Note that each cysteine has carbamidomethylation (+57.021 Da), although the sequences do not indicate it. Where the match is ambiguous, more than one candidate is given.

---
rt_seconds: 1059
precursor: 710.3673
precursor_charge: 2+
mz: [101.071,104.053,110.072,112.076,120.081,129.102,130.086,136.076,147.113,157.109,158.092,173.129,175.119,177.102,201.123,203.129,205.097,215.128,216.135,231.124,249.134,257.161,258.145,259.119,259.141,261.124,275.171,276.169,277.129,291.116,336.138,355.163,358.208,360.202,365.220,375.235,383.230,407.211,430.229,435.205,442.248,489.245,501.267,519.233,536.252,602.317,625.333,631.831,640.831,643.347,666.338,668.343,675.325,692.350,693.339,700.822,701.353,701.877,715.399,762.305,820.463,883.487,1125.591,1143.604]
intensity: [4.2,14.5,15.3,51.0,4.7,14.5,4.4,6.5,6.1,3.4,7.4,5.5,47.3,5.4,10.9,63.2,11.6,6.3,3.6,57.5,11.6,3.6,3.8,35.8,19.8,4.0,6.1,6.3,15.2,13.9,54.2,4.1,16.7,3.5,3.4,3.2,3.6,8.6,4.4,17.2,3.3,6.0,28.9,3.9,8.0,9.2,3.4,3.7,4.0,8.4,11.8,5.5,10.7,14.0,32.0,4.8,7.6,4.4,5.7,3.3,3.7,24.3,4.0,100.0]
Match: [+42.0106]-PHPYPALTPEQK (near certain)
Chemical formula: C66H98N16O19 | Theoretical neutral mass: 1418.7194 Da | Error: +0.4 ppm | Intensity explained: 43% | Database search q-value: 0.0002 | Protein: Fructose-bisphosphate aldolase A (Aldoa, P05064) | Residues: 2-13 | Order not fixed by the main ion series: P3-Y4, P5-A6, P9-E10
Matched peaks:
| m/z | ion |
|---|---|
| 101.071 | Imm-Q |
| 110.072 | Imm-H |
| 112.076 | a1+ |
| 129.102 | y1-H2O+ |
| 130.086 | y1-NH3+ |
| 136.076 | Imm-Y |
| 147.113 | y1+ |
| 249.134 | a2+ |
| 257.161 | y2-H2O+ |
| 258.145 | y2-NH3+ |
| 259.119 | b2-H2O+ |
| 261.124 | PY internal |
| 275.171 | y2+ |
| 277.129 | b2+ |
| 355.163 | PEQ internal |
| 383.230 | PALT internal |
| 442.248 | y8++ |
| 501.267 | y4+ |
| 519.233 | b4-H2O+ |
| 602.317 | y5+ |
| 631.831 | y11-H2O++ |
| 640.831 | y11++ |
| 643.347 | PYPALT internal |
| 715.399 | y6+ |
| 883.487 | y8+ |
| 1125.591 | y10-H2O+ |
| 1143.604 | y10+ |

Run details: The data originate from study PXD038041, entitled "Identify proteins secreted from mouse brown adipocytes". Organism of origin: Mus musculus. The sample: strain: immortalized brown preadipocytes; material: conditioned medium of differentiated brown adipocytes; medium: serum-free medium, 24 h; extract: 3-kDa concentrated secreted proteins, in-gel tryptic digest. Digestion: trypsin. Source instrument: Q Exactive.